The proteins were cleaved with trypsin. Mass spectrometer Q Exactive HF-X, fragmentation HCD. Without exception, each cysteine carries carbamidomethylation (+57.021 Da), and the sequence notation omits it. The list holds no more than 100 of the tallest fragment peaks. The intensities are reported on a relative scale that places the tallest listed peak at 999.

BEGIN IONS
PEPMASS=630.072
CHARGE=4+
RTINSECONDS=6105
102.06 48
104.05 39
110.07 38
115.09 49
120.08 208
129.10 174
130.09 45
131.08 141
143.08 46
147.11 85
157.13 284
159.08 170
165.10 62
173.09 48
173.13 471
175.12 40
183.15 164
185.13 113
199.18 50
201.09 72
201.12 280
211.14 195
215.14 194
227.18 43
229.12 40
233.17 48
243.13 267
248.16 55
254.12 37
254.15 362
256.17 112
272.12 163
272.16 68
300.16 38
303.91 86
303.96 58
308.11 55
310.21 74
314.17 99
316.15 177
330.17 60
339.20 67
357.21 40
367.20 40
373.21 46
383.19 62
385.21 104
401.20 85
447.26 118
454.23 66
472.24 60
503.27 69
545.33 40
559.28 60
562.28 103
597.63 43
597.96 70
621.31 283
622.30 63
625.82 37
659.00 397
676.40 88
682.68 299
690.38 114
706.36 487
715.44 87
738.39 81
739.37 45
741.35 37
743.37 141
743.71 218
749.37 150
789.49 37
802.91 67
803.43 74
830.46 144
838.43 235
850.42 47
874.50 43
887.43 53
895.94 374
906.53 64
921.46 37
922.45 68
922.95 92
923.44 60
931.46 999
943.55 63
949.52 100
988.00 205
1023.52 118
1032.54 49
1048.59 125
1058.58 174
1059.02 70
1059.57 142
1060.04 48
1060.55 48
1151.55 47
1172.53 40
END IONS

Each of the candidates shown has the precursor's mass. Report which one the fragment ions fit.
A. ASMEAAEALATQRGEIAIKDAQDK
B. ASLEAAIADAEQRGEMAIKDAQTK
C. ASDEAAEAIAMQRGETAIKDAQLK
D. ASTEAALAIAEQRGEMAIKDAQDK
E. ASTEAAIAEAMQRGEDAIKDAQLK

Option B. Matched ions (b and y): 2 for A, 25 for B, 3 for C, 2 for D and 2 for E.

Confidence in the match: 0.99
Annotated peaks: 147.11 -> y1, 248.16 -> y2, 447.26 -> y4, 562.28 -> y5, 690.38 -> y6, 874.50 -> y8, 503.27 -> y9 2+, 738.39 -> y13 2+, 802.91 -> y14 2+, 838.43 -> y15 2+, 559.28 -> y15 3+, 895.94 -> y16 2+, 597.63 -> y16 3+, 931.46 -> y17 2+, 621.31 -> y17 3+, 988.00 -> y18 2+, 659.00 -> y18 3+, 1023.52 -> y19 2+, 682.68 -> y19 3+, 706.36 -> y20 3+, 749.37 -> y21 3+, 159.08 -> b2, 272.16 -> b3, 401.20 -> b4, 472.24 -> b5, 129.10 -> y1-H2O, 130.09 -> y1-NH3, 887.43 -> y16-NH3 2+, 922.45 -> y17-H2O 2+, 922.95 -> y17-NH3 2+, 254.15 -> b3-H2O, 383.19 -> b4-H2O, 454.23 -> b5-H2O, 131.08 -> a2, 373.21 -> a4, 115.09 -> int(AA-CO), 143.08 -> int(AA), 157.13 -> int(AI-CO), 173.09 -> int(EA-CO), 185.13 -> int(AI), 201.09 -> int(EA), 215.14 -> int(LE-CO), 243.13 -> int(LE), 254.12 -> int(EAA-H2O), 256.17 -> int(AAI), 272.12 -> int(EAA), 300.16 -> int(IAD), 314.17 -> int(LEA), 330.17 -> int(SLE), 357.21 -> int(IKD), 385.21 -> int(LEAA), 102.06 -> E immonium, 104.05 -> M immonium
Further peaks fit a co-eluting peptide: SLDLDGIIADVK (2+), giving 201.12 -> b2, 316.15 -> b3, 545.33 -> y5, 715.44 -> y7, 830.46 -> y8, 943.55 -> y9, 1058.58 -> y10